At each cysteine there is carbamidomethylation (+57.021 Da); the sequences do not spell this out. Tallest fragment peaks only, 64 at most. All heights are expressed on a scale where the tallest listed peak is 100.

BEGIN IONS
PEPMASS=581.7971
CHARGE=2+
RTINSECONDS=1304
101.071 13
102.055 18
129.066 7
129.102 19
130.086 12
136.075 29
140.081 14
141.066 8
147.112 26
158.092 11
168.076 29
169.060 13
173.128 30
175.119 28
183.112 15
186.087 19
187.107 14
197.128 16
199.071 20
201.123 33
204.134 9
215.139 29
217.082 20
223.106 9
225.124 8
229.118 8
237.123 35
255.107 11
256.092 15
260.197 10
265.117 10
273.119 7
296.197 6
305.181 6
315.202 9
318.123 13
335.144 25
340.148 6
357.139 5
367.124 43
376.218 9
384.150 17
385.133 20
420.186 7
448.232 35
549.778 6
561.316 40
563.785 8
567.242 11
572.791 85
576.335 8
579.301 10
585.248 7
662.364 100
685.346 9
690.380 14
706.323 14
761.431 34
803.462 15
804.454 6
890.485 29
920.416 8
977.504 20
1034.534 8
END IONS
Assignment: QGSEVTLICR
How sure: secure, 99%
Precursor mass error: -1.3 ppm
Matched intensity: 63%
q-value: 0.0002
Organism: Salmo salar
Fragment assignments: {"y1": 175.119, "y2": 335.144, "y3": 448.232, "y4": 561.316, "y5": 662.364, "y6": 761.431, "y8": 977.504, "y9": 1034.534, "b2": 186.087, "b3": 273.119, "y2-NH3": 318.123, "b2-H2O": 168.076, "b2-NH3": 169.060, "b3-H2O": 255.107, "b3-NH3": 256.092, "b4-H2O": 384.150, "b4-NH3": 385.133, "b6-NH3": 585.248, "a1": 101.071, "a2": 158.092, "prec-H2O++": 572.791, "int VT-CO": 173.128, "int VT-H2O": 183.112, "int TL-H2O": 197.128, "int SE-H2O": 199.071, "int VT": 201.123, "int TL": 215.139, "int SE": 217.082, "int EV": 229.118, "Imm-E": 102.055}

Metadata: The sample derives from Salmo salar. The sample: material: blood serum. The proteins were cleaved with trypsin. Fragmentation by HCD; spectra measured on Q Exactive.